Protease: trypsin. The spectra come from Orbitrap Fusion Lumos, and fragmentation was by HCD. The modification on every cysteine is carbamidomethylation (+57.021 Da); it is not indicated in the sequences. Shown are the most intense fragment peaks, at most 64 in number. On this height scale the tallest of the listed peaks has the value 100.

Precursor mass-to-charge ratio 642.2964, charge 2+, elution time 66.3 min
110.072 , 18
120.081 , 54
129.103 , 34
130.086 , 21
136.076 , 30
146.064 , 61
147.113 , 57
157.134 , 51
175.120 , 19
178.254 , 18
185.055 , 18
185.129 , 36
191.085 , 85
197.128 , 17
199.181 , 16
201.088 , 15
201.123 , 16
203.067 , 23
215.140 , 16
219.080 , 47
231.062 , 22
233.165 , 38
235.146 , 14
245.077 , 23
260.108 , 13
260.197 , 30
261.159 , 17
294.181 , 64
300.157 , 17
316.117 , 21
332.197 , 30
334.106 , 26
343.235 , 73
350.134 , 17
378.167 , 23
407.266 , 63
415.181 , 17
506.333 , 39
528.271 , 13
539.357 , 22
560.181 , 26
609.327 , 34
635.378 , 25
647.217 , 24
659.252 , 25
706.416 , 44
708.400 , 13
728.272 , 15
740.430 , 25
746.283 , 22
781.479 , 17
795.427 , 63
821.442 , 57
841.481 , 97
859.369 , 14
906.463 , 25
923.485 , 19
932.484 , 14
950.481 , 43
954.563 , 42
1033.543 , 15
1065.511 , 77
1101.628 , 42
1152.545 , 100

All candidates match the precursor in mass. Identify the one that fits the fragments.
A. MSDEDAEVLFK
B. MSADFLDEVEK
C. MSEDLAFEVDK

Result: A, MSDEDAEVLFK.

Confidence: 99%
Peak identities:
120.081: Imm-F
129.103: y1-H2O
130.086: y1-NH3
147.113: y1
191.085: a2
219.080: b2
294.181: y2
300.157: AEV internal
316.117: EDA internal
334.106: b3
407.266: y3
415.181: DAEV internal
506.333: y4
635.378: y5
706.416: y6
821.442: y7
950.481: y8
1065.511: y9
1152.545: y10